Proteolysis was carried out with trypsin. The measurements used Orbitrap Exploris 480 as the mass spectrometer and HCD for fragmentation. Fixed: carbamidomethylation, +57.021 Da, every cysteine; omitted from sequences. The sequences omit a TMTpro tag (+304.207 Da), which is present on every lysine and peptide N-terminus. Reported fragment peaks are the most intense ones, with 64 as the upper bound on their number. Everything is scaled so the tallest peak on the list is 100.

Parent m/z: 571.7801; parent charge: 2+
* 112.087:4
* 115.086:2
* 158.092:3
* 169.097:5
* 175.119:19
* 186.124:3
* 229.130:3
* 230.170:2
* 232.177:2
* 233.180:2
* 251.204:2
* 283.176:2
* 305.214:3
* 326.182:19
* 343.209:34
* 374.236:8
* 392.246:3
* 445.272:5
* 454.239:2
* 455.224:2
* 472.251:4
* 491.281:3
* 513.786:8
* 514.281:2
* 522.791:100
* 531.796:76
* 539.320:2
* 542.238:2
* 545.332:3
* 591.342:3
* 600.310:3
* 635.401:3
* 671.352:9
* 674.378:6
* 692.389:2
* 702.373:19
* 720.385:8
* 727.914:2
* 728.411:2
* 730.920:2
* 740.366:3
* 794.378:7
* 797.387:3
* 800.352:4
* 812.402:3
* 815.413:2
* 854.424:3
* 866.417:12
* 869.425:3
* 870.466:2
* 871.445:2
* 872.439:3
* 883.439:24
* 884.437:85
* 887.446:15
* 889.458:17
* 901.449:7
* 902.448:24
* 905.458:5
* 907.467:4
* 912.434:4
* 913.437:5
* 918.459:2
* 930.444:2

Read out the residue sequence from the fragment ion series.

A neutral mass of 1141.546 Da follows from the precursor at m/z 571.7801 with charge 2+.

We read the y series from the C-terminus, starting from water plus a proton (19.018):
y1 175.119: +156.101 = R
y3 343.209: +168.090 = maybe A + P; order not shown
y4 472.251: +129.042 = E
y5 600.310: +128.059 = Q
y6 671.352: +71.042 = A
Intact peptide (MH+) less the final y ion: 471.20 = S(+79.97) with the terminal +304.21

Sequence with mass gaps: S(+79.97)AQE(168.090 Da)R.

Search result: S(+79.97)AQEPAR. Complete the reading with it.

PA weighs 168.090, for the gap of 168.090.
The whole peptide comes to 1141.545 Da, against 1141.546 measured.

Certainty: almost certain, 99%
Marked peaks:
522.79 → prec-H3PO4 2+
343.21 → y3
175.12 → y1
326.18 → y3-NH3
702.37 → b4-H3PO4
671.35 → y6
445.27 → b2-H3PO4
472.25 → y4
112.09 → imm R-NH3
800.35 → b4
158.09 → y1-NH3
305.21 → whole tag
600.31 → y5
229.13 → y2-NH3
870.47 → b6-H3PO4
454.24 → y4-H2O
455.22 → y4-NH3